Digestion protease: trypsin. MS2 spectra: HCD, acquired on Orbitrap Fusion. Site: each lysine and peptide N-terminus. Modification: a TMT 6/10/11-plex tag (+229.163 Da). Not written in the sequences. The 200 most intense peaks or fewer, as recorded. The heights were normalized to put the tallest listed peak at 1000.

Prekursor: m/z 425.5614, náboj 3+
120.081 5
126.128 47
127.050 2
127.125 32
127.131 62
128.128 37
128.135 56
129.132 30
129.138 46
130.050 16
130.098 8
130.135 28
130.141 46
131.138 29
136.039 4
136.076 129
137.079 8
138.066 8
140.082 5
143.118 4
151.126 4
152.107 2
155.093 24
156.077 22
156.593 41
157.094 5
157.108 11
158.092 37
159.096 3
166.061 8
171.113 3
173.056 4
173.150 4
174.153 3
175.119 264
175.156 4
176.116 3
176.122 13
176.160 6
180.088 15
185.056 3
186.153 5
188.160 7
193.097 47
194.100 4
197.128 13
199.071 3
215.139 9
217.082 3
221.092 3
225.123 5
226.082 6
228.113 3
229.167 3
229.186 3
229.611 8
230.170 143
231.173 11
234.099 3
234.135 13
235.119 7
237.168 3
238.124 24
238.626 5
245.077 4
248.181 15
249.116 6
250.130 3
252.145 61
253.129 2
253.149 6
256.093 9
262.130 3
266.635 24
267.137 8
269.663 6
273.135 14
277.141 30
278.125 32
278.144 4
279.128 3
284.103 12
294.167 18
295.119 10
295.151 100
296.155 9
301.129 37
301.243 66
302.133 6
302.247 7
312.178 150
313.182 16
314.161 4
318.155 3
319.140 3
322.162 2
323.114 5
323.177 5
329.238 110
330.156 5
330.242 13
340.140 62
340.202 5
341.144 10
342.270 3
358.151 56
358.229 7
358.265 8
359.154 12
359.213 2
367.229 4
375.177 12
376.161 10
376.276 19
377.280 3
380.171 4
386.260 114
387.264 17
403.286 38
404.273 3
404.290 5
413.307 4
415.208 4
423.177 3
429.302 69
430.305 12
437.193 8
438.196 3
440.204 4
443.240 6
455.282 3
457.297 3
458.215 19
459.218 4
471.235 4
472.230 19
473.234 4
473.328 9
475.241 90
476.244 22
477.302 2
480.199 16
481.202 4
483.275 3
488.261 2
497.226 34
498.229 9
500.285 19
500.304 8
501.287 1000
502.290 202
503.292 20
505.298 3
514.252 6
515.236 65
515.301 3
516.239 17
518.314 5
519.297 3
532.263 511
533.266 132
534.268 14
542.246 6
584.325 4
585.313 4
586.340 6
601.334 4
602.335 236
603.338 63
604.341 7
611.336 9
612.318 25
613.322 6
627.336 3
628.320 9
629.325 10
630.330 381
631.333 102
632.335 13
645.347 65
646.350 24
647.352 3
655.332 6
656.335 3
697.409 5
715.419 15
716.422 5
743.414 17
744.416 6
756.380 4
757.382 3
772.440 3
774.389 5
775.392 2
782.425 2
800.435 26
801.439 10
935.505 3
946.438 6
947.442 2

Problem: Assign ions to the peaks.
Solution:
y1 +R: 175.119
y2 +H: 312.178
y2 2+: 156.593
y3 +Y: 475.241
y3 2+: 238.124
y4 +G: 532.263
y4 2+: 266.635
y5 +L: 645.347
y5 2+: 323.177
y6 +E: 774.389
y8 +GD: 946.438
b1 +V: 329.238
b2 +G: 386.260
b3 +D: 501.287
b4 +E: 630.330
b5 +L: 743.414
b6 +G: 800.435
y1-H2O: 157.108
y1-NH3: 158.092
y2-H2O: 294.167
y2-NH3: 295.151
y3-NH3: 458.215
y3-NH3 2+: 229.611
y4-H2O: 514.252
y4-NH3: 515.236
y5-NH3: 628.320
y6-H2O: 756.380
b3-H2O: 483.275
b4-H2O: 612.318
b6-H2O: 782.425
a1: 301.243
a2: 358.265
a4: 602.335
a5: 715.419
a6: 772.440
int. LG-CO: 143.118
int. LG: 171.113
int. GD: 173.056
int. GY-CO: 193.097
int. DE-CO: 217.082
int. GY: 221.092
int. DE: 245.077
int. YH-CO: 273.135
int. YH: 301.129
int. GYH: 358.151
int. LGYH: 471.235
Imm-Y: 136.076
intact tag: 230.170
tag reporter: 126.128
tag reporter: 127.125
tag reporter: 127.131
tag reporter: 128.128
tag reporter: 128.135
tag reporter: 129.132
tag reporter: 129.138
tag reporter: 130.135
tag reporter: 130.141
tag reporter: 131.138
Imm-Y M+1: 137.079
y2 2+ M+1: 157.094
y1-NH3 M+1: 159.096
y1 M+1: 176.122
int. GY-CO M+1: 194.100
intact tag M+1: 231.173
y3 2+ M+1: 238.626
y4 2+ M+1: 267.137
y2-NH3 M+1: 296.155
int. YH M+1: 302.133
a1 M+1: 302.247
y2 M+1: 313.182
b1 M+1: 330.242
int. GYH M+1: 359.154
b2 M+1: 387.264
y3-NH3 M+1: 459.218
y3 M+1: 476.244
b3 M+1: 502.290
b3 M+2: 503.292
y4-NH3 M+1: 516.239
y4 M+1: 533.266
y4 M+2: 534.268
a4 M+1: 603.338
a4 M+2: 604.341
b4-H2O M+1: 613.322
b4 M+1: 631.333
b4 M+2: 632.335
y5 M+1: 646.350
y5 M+2: 647.352
a5 M+1: 716.422
b5 M+1: 744.416
y6-H2O M+1: 757.382
y6 M+1: 775.392
b6 M+1: 801.439
y8 M+1: 947.442

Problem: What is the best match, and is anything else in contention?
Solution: VGDELGYHR
Confidence in the match: high